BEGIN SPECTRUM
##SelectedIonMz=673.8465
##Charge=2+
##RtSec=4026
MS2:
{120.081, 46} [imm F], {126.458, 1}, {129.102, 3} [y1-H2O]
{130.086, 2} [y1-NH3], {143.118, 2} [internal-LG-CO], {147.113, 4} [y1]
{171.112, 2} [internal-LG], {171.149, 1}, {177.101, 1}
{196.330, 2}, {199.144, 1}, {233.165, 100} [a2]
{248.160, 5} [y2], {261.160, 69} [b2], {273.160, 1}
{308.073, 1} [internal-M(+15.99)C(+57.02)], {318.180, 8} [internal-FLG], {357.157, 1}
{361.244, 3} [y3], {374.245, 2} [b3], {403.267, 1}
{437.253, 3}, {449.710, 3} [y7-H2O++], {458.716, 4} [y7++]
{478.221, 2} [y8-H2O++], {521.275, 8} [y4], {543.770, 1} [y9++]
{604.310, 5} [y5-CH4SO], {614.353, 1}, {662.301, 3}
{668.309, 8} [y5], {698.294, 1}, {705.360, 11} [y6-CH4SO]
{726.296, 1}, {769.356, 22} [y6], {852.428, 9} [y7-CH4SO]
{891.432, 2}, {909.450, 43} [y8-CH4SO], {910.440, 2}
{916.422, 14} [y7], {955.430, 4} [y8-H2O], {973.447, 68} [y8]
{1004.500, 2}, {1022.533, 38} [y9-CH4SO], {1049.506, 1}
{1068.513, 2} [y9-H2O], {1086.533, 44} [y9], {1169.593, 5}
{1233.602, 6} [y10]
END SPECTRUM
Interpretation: IFLGFTM(+15.99)C(+57.02)LTK
ID confidence: 0.99
Modified residues: oxidation on M7 and carbamidomethylation on C8; Molecular formula: C62H99N13O16S2; Intensity explained: 94%; Protein match: Gamma interferon inducible lysosomal thiol reductase (SMACR_07058, A0A8S8ZDU8); Observed mass: 1345.678 Da; Residues whose order the peaks leave open: none

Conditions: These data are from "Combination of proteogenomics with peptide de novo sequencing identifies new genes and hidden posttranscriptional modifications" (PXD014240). Organism of origin: Sordaria macrospora. Recorded for this sample: strain: R19027 (wild type); genotype: wild type; genome: PRJNA391581; material: mycelium; time: 7 days; medium: BMM liquid medium; method: trypsin digestion, pH 8. Cleavage enzyme: trypsin.